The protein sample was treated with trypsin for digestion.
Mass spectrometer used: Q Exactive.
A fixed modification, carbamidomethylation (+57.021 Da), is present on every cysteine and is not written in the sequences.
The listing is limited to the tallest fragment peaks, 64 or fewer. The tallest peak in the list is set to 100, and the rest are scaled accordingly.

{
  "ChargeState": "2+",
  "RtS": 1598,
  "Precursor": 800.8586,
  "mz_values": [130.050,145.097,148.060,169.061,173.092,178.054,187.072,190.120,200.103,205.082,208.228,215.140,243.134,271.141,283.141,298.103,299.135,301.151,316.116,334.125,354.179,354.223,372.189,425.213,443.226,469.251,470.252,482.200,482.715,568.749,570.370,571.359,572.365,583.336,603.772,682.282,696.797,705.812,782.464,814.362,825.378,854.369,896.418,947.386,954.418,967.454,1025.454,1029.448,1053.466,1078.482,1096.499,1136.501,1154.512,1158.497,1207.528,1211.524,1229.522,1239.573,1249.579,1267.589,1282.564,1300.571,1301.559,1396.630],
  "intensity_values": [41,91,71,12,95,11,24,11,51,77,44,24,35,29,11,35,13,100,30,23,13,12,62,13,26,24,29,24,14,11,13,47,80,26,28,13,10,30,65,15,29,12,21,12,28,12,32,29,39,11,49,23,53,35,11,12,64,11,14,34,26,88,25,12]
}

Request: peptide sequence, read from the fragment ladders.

With a charge of 2+, the precursor at m/z 800.8586 amounts to 1599.703 Da as a neutral molecule.

The y series goes from the C-terminus, and its starting value is water plus a proton (19.018):
y1 148.060: +129.042 = E
y2 205.082: +57.022 = G
y3 334.125: +129.043 = E
y 814.362: +480.237 = a gap of unknown composition
y 1029.448: +215.086 = a gap (could be N + T, or Q + S, in either order)
y 1158.497: +129.049 = E
y 1229.522: +71.025 = A
y 1300.571: +71.049 = A
Intact peptide (MH+) less the final y ion: 300.14 = a gap (could be H + Y, or N + W, in either order)

Here is the b series, read from the N-terminus and starting from a proton (1.007):
b2 173.092: +172.085 = a gap (could be A + T, in either order)
b3 301.151: +128.059 = Q
b4 372.189: +71.038 = A
b5 443.226: +71.037 = A
b 1053.466: +610.240 = a gap of unknown composition
b 1154.512: +101.046 = T
b 1267.589: +113.077 = L/I
b 1396.630: +129.041 = E
(MH+ - H2O) less the final b ion: 186.07 = a gap (could be W, or A + D, or E + G, in either order)

The complement of y 814.362 lies 266.11 from b 1053.466: a gap (could be E + H, in either order)

The steps fix <172.085>QAAE<215.086><266.11>TLEGE, where a mass stands for residues that they leave open. Leu and Ile weigh the same, so both are written L.

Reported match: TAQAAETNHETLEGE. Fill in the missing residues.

172.085 Da is TA, whose residues add up to 172.085.
215.086 Da is TN, whose residues add up to 215.091.
266.11 Da is HE, whose residues add up to 266.102.
Peptide mass: 1599.701 Da (calculated).

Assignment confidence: confident, 99%
Peaks accounted for: y1+ 148.06 | y2+ 205.08 | y3+ 334.13 | y7+ 814.36 | y9+ 1029.45 | y10+ 1158.50 | y11+ 1229.52 | y12+ 1300.57 | b2+ 173.09 | b3+ 301.15 | b4+ 372.19 | b5+ 443.23 | b10+ 1053.47 | b11+ 1154.51 | b12+ 1267.59 | b13+ 1396.63 | y1-H2O+ 130.05 | y2-H2O+ 187.07 | y3-H2O+ 316.12 | y11-H2O+ 1211.52 | y12-H2O+ 1282.56 | y13-H2O++ 705.81 | b3-H2O+ 283.14 | b4-H2O+ 354.18 | b5-H2O+ 425.21 | b11-H2O+ 1136.50 | b11-H2O++ 568.75 | b12-H2O+ 1249.58 | a2+ 145.10 | internal AQ 200.10 | internal TL 215.14 | internal LE 243.13 | internal AQA 271.14 | internal ETNH 482.20